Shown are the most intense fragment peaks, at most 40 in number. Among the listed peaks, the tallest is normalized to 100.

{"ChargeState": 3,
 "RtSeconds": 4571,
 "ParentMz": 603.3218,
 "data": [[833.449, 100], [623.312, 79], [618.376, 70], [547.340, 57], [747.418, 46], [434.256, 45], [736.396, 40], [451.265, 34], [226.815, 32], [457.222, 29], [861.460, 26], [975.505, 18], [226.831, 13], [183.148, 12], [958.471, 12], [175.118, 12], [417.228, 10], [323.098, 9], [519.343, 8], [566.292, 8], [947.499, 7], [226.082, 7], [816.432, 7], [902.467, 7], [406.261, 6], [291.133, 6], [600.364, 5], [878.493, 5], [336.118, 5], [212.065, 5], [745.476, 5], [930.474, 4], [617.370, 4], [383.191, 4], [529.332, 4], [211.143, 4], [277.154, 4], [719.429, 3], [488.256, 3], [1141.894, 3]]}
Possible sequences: {"(+304.21)-ELAENNPLGDYLR": "99%"}
PTMs: a TMTpro tag on the N-terminus
Bond coverage: 11 of 12
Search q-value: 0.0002
Precursor neutral mass: 1806.944 Da
Order not shown by the fragments: Y11-L12
What each peak is: 175.118 y1 +R, 451.265 y3 +YL, 566.292 y4 +D, 623.312 y5 +G, 736.396 y6 +L, 833.449 y7 +P, 417.228 y7^2, 947.499 y8 +N, 434.256 b1 +(+304.21)-E, 547.340 b2 +L, 618.376 b3 +A, 747.418 b4 +E, 861.460 b5 +N, 975.505 b6 +N, 529.332 b2-18, 600.364 b3-18, 958.471 b6-17, 406.261 a1, 519.343 a2, 719.429 a4, 183.148 int(PL-28), 211.143 int(PL), 277.154 int(YL), 336.118 int(GDY), 383.191 int(PLGD)

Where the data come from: The peptides come from proteins digested with trypsin. Spectra were acquired on Orbitrap Fusion Lumos.